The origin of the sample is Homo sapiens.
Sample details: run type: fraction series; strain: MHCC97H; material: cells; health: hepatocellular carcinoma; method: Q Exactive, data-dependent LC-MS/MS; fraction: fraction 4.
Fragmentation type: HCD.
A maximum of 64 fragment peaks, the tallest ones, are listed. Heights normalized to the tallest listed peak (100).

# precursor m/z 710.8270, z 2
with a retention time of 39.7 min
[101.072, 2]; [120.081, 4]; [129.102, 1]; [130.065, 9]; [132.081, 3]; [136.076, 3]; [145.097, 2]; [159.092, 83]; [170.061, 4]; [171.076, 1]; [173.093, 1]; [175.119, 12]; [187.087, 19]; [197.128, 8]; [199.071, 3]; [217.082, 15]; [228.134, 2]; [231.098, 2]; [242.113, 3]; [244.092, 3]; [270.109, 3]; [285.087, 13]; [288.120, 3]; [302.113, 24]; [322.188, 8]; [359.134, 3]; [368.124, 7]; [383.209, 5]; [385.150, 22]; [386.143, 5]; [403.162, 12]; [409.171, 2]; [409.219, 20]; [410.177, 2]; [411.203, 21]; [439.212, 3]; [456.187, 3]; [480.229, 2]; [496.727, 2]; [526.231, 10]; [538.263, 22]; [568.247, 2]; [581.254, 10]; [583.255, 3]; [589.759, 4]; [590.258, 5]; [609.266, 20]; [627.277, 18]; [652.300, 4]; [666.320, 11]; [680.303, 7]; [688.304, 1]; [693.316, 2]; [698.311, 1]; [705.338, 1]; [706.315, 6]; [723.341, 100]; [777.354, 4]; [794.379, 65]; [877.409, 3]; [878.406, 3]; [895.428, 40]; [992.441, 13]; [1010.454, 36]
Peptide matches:
  (-17.03)-QIWDTAGQESFR - 99%
Modifications: cyclisation to pyroglutamate on the N-terminus
Error: -1.7 ppm
Matched intensity: 85%
Precursor neutral mass: 1419.639 Da
Assigned peaks: 723.341 y6 | 159.092 immonium W | 794.379 y7 | 895.428 y8 | 1010.454 y9 | 302.113 internal WD | 385.150 internal WDT-H2O | 538.263 y4 | 411.203 b3 | 409.219 y3 | 609.266 b5-H2O | 627.277 b5 | 217.082 internal DT | 992.441 y9-H2O | 403.162 internal WDT | 175.119 y1 | 666.320 y5 | 526.231 b4 | 197.128 a2 | 322.188 y2 | 680.303 b6-H2O | 706.315 y6-NH3 | 383.209 a3 | 590.258 y10-NH3++ | 120.081 immonium F | 589.759 y10-H2O++ | 777.354 y7-NH3 | 878.406 y8-NH3 | 270.109 internal DTA-H2O | 877.409 y8-H2O | 288.120 internal DTA | 439.212 y8-H2O++ | 199.071 internal DT-H2O | 101.072 immonium Q | 496.727 y9-H2O++ | 145.097 internal TA-CO | 173.093 internal TA | 698.311 b6 | 705.338 y6-H2O